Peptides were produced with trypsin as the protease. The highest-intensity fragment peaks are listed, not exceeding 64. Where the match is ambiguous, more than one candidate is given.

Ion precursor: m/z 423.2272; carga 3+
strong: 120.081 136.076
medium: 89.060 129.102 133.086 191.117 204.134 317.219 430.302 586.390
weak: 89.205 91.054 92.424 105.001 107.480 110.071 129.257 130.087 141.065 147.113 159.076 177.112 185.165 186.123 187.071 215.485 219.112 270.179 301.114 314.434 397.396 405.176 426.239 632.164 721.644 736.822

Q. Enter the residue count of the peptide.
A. 12 residues.

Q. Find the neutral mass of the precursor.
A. 1266.660 Da, obtained as 3 × (m/z − 1.00728).

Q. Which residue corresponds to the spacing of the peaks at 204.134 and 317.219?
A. The peaks are 113.085 apart, matching leucine or isoleucine (L/I) with residue mass 113.084.

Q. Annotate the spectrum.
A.
ion	m/z
y1 +K	147.113
y2 +G	204.134
y3 +L	317.219
y4 +L	430.302
y6 +GV	586.390
b2 +AF	219.112
b4 +GE	405.176
y1-H2O	129.102
y1-NH3	130.087
y2-H2O	186.123
a2	191.117
int. GE-CO	159.076
int. GE	187.071
int. GVL	270.179
int. GEN	301.114
F immonium	120.081
Y immonium	136.076

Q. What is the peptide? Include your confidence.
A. AFGENYGVLLGK (confidence 0.99)

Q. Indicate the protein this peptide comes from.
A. Thiol peroxidase (tpx, O25151, Helicobacter pylori), residues 112 to 123.